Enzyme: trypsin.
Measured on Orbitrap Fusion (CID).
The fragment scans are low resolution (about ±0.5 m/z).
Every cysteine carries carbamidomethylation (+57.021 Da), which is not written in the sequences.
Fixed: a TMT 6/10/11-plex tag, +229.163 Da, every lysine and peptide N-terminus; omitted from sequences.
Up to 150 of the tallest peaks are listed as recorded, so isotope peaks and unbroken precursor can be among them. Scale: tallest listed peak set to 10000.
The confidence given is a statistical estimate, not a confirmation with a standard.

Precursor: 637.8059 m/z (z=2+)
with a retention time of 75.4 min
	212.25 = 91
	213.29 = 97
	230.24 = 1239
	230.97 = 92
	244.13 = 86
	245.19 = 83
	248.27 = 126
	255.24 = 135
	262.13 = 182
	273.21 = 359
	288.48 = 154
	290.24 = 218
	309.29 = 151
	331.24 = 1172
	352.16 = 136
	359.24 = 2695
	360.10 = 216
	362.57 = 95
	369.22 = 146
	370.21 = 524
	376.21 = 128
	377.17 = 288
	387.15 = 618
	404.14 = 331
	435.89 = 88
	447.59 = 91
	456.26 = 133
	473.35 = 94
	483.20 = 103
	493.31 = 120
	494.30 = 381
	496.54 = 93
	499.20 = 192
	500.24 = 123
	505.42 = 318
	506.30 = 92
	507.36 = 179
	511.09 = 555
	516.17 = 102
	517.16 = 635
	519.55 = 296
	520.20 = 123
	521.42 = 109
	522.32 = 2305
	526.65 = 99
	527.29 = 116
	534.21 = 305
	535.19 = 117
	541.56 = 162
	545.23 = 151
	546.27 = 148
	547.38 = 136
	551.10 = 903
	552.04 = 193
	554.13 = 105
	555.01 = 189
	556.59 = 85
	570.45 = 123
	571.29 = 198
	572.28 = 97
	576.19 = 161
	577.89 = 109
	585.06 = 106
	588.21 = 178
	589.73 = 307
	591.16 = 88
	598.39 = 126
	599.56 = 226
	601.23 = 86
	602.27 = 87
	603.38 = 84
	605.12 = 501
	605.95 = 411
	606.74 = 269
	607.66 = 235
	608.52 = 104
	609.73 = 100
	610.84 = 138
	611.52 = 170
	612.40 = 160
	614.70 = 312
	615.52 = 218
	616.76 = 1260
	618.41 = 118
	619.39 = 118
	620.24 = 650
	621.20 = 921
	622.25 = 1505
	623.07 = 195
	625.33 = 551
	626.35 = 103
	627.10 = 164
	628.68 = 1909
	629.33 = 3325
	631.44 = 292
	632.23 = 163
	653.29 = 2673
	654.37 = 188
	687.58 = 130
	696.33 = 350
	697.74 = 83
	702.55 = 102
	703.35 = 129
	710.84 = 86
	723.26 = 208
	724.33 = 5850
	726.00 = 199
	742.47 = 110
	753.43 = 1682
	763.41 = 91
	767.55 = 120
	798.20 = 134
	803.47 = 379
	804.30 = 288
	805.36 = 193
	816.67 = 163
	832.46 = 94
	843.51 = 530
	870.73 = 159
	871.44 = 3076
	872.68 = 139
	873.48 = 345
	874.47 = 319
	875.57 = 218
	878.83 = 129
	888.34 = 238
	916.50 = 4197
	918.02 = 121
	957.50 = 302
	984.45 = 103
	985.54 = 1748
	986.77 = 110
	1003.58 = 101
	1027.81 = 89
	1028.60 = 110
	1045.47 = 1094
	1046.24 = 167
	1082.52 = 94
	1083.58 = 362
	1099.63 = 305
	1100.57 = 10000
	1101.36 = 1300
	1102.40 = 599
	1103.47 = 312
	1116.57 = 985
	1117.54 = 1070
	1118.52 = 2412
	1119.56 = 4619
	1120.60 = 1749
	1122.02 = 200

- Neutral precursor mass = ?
  The calculation (m/z − 1.00728) × 2 returns 1273.597 Da.

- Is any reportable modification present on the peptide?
  None to report.

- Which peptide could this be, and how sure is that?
  EYMAFNDR (0.99)

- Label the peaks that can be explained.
  1100.57 -> b7, 724.33 -> b4, 916.50 -> y7, 871.44 -> b5, 359.24 -> b1, 653.29 -> b3, 522.32 -> b2, 628.68 -> precursor-H2O^2+, 985.54 -> b6, 753.43 -> y6, 622.25 -> y5, 331.24 -> a1, 387.15 -> y3-NH3, 625.33 -> a3, 494.30 -> a2, 1083.58 -> b7-NH3, 273.21 -> y2-NH3, 404.14 -> y3, 534.21 -> y4-NH3, 957.50 -> a6, 377.17 -> y6^2+, 290.24 -> y2, 360.10 -> b1 isotope, 623.07 -> y5 isotope, 654.37 -> b3 isotope, 535.19 -> y4-NH3 isotope

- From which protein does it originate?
  Tyr recombinase domain-containing protein (PAPYR_10471, A0ABQ8UBP2), residues 56 to 63.

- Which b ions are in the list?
  b1, b2, b3, b4, b5, b6 and b7.